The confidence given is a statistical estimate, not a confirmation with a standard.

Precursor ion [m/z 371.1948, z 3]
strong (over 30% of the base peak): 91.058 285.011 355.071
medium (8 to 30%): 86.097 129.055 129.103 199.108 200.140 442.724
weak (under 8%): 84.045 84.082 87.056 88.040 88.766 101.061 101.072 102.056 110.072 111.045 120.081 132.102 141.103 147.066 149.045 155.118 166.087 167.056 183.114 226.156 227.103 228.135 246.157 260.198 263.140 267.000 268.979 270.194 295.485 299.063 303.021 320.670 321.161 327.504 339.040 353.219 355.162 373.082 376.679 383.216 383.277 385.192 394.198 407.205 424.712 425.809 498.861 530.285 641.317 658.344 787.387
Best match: NLPEQFHRA (confidence 99%)
Matched intensity: 26%
Bonds covered: 6 of 8
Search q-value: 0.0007
Protein: NAD-dependent protein deacetylase sirtuin-1 (SIRT1, Q96EB6)
Precursor neutral mass: 1110.563 Da
Residues whose order the peaks leave open: N1-L2, R8-A9
Fragment matches: 84.045 is imm. E-H2O, 86.097 is imm. L/I, 87.056 is a1, 101.072 is imm. Q, 102.056 is imm. E, 110.072 is imm. H, 120.081 is imm. F, 200.140 is a2, 228.135 is b2, 246.157 is y2, 295.485 is y7³⁺, 321.161 is y5-NH3²⁺, 355.162 is internal PEQ, 383.216 is y3, 385.192 is y6-H2O²⁺, 394.198 is y6²⁺, 424.712 is b7-H2O²⁺, 442.724 is y7²⁺, 530.285 is y4, 641.317 is y5-NH3, 658.344 is y5, 787.387 is y6

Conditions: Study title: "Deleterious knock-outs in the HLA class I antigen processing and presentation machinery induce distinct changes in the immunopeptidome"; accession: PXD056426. Sampled organism(s): Homo sapiens. The sample: strain: HAP1; material: cultured cells; extract: HLA class I immunopeptides (W6/32 immunoprecipitation). No enzymatic digestion preceded the measurement of these peptides. Tandem mass spectra were obtained on Q Exactive HF by means of HCD fragmentation.